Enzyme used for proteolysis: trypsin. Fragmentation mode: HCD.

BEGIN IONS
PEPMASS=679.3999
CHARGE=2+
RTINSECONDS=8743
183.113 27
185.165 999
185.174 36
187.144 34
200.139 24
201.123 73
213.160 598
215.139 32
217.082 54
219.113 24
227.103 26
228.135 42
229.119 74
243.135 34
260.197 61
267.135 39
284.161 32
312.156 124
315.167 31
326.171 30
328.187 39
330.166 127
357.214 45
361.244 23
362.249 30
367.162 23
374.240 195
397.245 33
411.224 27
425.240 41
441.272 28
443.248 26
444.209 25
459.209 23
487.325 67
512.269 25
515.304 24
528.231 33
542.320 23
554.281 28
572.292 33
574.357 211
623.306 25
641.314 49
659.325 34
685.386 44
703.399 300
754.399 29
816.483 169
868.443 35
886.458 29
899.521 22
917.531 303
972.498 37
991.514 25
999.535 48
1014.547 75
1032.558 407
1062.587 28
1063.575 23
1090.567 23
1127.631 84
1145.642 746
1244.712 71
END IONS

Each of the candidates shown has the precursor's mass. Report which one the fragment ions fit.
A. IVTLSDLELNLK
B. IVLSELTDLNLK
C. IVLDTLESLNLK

Chosen: C (IVLDTLESLNLK).

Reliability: firm
Identified fragments: 185.165 is a2 | 1145.642 is y10 | 213.160 is b2 | 1032.558 is y9 | 917.531 is y8 | 703.399 is y6 | 574.357 is y5 | 374.240 is y3 | 816.483 is y7 | 330.166 is int(LDT) | 312.156 is int(LDT-18) | 1127.631 is y10-18 | 1014.547 is y9-18 | 229.119 is int(LD) | 201.123 is int(SL) | 1244.712 is y11 | 487.325 is y4 | 260.197 is y2 | 217.082 is int(DT) | 357.214 is y3-17 | 685.386 is y6-18 | 228.135 is int(LN) | 328.187 is int(VLD) | 187.144 is int(TL-28) | 243.135 is int(LE) | 215.139 is int(TL) | 315.167 is int(SLN) | 441.272 is b4 | 183.113 is int(SL-18) | 443.248 is int(LDTL) | 444.209 is int(ESLN) | 200.139 is int(LN-28) | 459.209 is int(DTLE) | 542.320 is b5 | 899.521 is y8-18